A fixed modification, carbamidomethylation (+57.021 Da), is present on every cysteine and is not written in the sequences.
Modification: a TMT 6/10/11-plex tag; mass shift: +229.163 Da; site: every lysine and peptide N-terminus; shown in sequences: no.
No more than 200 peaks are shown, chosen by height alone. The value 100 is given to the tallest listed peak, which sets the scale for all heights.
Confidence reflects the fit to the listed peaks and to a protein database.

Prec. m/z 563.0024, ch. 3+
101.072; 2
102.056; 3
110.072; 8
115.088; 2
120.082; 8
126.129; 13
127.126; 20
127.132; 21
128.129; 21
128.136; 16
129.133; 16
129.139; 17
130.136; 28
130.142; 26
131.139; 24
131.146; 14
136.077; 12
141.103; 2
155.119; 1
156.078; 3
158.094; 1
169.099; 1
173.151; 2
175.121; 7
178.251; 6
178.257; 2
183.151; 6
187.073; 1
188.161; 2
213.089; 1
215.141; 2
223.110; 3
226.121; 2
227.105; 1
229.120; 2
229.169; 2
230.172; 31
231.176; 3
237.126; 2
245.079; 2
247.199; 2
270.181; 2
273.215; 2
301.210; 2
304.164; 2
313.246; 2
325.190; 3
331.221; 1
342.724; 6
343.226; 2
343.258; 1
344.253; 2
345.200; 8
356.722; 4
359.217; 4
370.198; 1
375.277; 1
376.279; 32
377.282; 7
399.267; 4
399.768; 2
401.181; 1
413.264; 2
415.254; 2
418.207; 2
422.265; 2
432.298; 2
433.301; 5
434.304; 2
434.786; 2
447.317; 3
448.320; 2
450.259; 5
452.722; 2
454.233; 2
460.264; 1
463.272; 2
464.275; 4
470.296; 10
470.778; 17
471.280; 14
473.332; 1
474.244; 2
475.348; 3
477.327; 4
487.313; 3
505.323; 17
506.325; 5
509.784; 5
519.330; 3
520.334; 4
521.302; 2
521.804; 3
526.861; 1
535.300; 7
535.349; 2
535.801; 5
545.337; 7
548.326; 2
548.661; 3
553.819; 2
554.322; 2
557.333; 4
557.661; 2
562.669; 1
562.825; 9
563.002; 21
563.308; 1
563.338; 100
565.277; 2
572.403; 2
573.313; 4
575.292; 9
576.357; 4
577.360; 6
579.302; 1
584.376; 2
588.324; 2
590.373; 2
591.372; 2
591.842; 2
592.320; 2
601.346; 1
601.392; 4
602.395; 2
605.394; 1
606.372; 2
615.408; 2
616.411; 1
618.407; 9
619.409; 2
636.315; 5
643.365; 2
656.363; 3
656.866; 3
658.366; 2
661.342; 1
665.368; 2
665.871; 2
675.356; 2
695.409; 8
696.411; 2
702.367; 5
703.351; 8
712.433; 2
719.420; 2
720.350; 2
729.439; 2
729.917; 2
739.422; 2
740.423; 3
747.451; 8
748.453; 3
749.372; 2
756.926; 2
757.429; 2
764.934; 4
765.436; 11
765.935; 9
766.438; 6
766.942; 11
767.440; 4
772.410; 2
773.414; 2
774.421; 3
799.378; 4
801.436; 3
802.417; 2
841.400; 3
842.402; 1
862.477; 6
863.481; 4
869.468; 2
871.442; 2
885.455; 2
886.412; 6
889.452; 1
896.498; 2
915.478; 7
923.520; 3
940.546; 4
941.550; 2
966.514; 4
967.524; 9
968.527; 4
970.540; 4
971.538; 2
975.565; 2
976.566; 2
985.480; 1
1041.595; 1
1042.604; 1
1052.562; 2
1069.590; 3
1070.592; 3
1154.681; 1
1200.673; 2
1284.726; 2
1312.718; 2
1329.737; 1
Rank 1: RTPQLDELEK
ID confidence: confident, 99%
Modifications: only the fixed ones
Chemical formula: C68[13C]8H129N17[15N]2O23
Calculated mass: 1685.9718 Da
Precursor mass error: +8.0 ppm
Bond coverage: 8 of 9
Source protein: Sulfite reductase, dissimilatory-type alpha subunit (Dhaf_0252, B8G0Q1)
Species: Desulfitobacterium hafniense
Observed mass: 1685.985 Da
Peak assignments: y1 (376.279) | y2 (505.323) | y3 (618.407) | y4 (747.451) | y5 (862.477) | y6 (975.565) | y8 (1200.673) | b3 (584.376) | b4 (712.433) | b4^2+ (356.722) | b5^2+ (413.264) | b6 (940.546) | b6^2+ (470.778) | b7 (1069.590) | b7^2+ (535.300) | b8^2+ (591.842) | b9^2+ (656.363) | y2-18 (487.313) | y4-18 (729.439) | b2-17 (470.296) | b4-17 (695.409) | b6-17 (923.520) | b7-17 (1052.562) | a7 (1041.595) | parent^3+ (563.002) | int(PQLD) (454.233) | Imm-Q (101.072) | Imm-E (102.056) | tag ion (230.172) | reporter (126.129) | reporter (127.126) | reporter (127.132) | reporter (128.129) | reporter (128.136) | reporter (129.133) | reporter (129.139) | reporter (130.136) | reporter (130.142) | reporter (131.139) | reporter (131.146) | tag ion M+1 (231.176) | y1 M+1 (377.282) | b6^2+ M+1 (471.280) | y2 M+1 (506.325) | b7^2+ M+1 (535.801) | y3 M+1 (619.409) | b9^2+ M+1 (656.866) | b4-17 M+1 (696.411) | y4 M+1 (748.453) | y5 M+1 (863.481) | b6 M+1 (941.550) | y6 M+1 (976.566) | a7 M+1 (1042.604) | b7 M+1 (1070.592)
Probably co-isolated: ETDQVSYAFNER, charge 3, m/z 563.28; its peaks: y1 (175.121) | y2 (304.164) | y3 (418.207) | b2 (460.264) | y4 (565.277) | b3 (575.292) | y5 (636.315) | b4 (703.351) | y6 (799.378) | b5 (802.417) | y7 (886.412) | b6 (889.452) | y8 (985.480)

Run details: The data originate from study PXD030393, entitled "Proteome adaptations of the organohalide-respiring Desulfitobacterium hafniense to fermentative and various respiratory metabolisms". Species of origin: Desulfitobacterium hafniense DCB-2. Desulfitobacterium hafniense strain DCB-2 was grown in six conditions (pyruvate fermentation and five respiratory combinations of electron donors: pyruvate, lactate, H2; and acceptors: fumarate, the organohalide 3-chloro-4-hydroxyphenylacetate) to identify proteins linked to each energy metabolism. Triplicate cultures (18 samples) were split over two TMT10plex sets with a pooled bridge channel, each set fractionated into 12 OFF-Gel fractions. The sample: strain: DCB-2; material: cells; extract: OFF-Gel peptide fraction; fraction: 01. Enzyme: trypsin. Data were collected with HCD fragmentation on Orbitrap Fusion Lumos.